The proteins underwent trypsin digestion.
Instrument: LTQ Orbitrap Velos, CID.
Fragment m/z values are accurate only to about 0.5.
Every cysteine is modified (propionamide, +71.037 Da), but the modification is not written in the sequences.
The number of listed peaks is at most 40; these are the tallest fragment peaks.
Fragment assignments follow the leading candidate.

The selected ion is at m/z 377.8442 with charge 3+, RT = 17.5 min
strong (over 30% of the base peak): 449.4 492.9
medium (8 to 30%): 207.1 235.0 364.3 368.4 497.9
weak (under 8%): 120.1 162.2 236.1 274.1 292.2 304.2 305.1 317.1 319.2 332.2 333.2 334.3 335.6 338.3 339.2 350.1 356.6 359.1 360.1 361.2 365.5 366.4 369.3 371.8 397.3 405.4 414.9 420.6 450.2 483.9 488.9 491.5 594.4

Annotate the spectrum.
* 304.2 = y2 +ER
* 364.3 = y7++
* 449.4 = y9++ +GI
* 492.9 = y10++ +S
* 235.0 = b2 +FS
* 405.4 = b4 +GI
* 414.9 = b9++
* 207.1 = a2

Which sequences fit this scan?
FSGIGGGHDER
Confidence in the match: 0.99

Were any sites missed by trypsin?
Zero.

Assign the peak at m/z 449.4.
The signal at m/z 449.4 corresponds to y9++, namely the last 9 residues (GIGGGHDER), charge 2+.

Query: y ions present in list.
y2, y7, y9 and y10.